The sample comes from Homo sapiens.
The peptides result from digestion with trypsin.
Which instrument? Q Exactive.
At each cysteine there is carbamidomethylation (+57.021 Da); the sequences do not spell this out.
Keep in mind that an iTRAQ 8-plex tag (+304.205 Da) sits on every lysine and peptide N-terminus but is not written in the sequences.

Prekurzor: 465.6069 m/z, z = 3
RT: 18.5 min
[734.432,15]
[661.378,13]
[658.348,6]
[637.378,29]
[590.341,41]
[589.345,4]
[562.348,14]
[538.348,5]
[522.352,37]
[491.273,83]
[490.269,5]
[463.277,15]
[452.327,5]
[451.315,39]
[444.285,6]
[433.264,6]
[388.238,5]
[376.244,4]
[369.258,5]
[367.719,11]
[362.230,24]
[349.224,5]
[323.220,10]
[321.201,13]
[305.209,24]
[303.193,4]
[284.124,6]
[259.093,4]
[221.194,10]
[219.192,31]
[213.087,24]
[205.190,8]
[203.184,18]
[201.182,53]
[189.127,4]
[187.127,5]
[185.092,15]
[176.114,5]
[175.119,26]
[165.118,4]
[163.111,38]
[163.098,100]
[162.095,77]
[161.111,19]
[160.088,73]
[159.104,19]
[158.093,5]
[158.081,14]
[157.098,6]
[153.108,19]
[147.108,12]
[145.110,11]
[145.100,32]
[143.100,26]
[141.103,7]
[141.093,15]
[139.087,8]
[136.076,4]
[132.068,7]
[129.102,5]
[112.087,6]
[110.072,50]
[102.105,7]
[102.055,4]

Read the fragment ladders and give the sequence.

The precursor, m/z 465.6069 with charge state 3+, has neutral mass 1393.799 Da.

y ladder, read from the C-terminal end, beginning with water plus a proton (19.018):
y1 451.315: +432.297 = K(+304.21)
y2 522.352: +71.037 = A
y3 637.378: +115.026 = D
y4 734.432: +97.054 = P
From the last y ion to the intact peptide (MH+): 660.37 = a gap, left open

Take a proton (1.007) as the start and read the b series from the N-terminus:
b1 362.230: +361.223 = G with the terminal +304.21
b2 491.273: +129.043 = E
b3 590.341: +99.068 = V
b4 661.378: +71.037 = A

Match: GEVAPDAK, calculated mass 1393.803 Da.

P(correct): 0.99
Assigned peaks:
102.055 → E immonium
284.124 → internal-APD
305.209 → tag ion
362.230 → b1
367.719 → y4 2+
451.315 → y1
463.277 → a2
491.273 → b2
522.352 → y2
562.348 → a3
590.341 → b3
637.378 → y3
661.378 → b4
734.432 → y4